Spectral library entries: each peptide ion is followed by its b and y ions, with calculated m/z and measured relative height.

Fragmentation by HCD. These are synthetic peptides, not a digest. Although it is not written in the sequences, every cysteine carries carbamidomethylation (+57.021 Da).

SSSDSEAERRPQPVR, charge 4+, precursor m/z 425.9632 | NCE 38
175.071 32 b2
175.119 31 y1
186.124 3 y3 2+
274.187 2 y2
298.679 3 y5 2+
303.523 24 y7 3+
370.216 22 y9 3+
371.240 17 y3
376.730 8 y6 2+
413.230 6 y10 3+
442.241 100 y11 3+
454.780 10 y7 2+
480.583 29 y12 3+
499.299 2 y4
509.594 86 y13 3+
538.605 52 y14 3+
554.820 3 y9 2+
596.352 24 y5

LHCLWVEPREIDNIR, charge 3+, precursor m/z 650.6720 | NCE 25
175.119 2 y1
251.150 56 b2
288.203 1 y2
355.676 1 b5 2+
402.246 8 y3
405.210 1 b6 2+
411.181 13 b3
469.731 1 b7 2+
506.780 40 y8 2+
517.273 1 y4
524.265 4 b4
571.302 4 y9 2+
596.308 1 b9 2+
620.836 8 y10 2+
630.357 1 y5
660.830 1 b10 2+
710.344 2 b5
713.875 18 y11 2+
759.400 1 y6
770.418 23 y12 2+
774.885 2 b12 2+
809.413 2 b6
831.906 1 b13 2+
850.433 100 y13 2+
888.448 1 b14 2+
918.962 2 y14 2+
938.455 4 b7
1012.553 1 y8

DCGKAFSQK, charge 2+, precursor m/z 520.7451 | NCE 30
147.113 100 y1
275.171 18 y2
362.203 35 y3
509.272 30 y4
532.218 28 b5
679.287 31 b6
766.319 21 b7
894.377 26 b8